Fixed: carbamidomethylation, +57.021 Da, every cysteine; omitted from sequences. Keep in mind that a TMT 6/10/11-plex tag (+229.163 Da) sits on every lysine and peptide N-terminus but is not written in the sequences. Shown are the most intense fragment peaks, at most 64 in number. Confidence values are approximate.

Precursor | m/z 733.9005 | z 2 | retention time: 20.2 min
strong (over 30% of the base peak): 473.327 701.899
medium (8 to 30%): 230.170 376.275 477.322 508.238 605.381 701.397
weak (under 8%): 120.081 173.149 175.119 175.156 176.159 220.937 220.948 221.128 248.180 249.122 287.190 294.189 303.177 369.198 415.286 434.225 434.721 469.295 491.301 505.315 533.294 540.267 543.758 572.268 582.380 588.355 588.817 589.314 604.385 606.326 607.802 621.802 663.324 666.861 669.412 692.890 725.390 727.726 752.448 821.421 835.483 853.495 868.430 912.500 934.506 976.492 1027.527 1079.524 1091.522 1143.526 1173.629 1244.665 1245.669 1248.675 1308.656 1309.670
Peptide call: GM[+15.9949]VLSQDDK
Chance of being right: 0.90
Lower-ranked matches: none found
Molecular formula: C56[13C]8H109N13[15N]2O21S | Theoretical neutral mass: 1465.7852 Da | Precursor error: +0.8 ppm | From protein: Tetratricopeptide repeat protein (DQK91_17545, A0A6P1ZC57) | Protein's organism: Oceanidesulfovibrio marinus | Precursor neutral mass: 1465.786 Da | Order not shown by the fragments: S5-Q6
Assignments: tag ion = 230.170; b1 = 287.190; y1 = 376.275; b2 = 434.225; b3-CH4SO = 469.295; y2 = 491.301; b3 = 533.294; b4-CH4SO = 582.380; y3 = 606.326; b5-CH4SO = 669.412; precursor-CH4SO^2 = 701.899; precursor-NH3^2 = 725.390; y5 = 821.421; b7-CH4SO = 912.500; y6 = 934.506; b7 = 976.492; b8-CH4SO = 1027.527; b8 = 1091.522

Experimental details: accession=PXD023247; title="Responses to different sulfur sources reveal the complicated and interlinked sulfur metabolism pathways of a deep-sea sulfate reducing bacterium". Material from Oceanidesulfovibrio marinus was analysed. Sample conditions: run type: fraction series; strain: CS1; material: cells. Enzymatic digestion was performed using trypsin. Fragment spectra were generated by HCD and measured on Q Exactive Plus.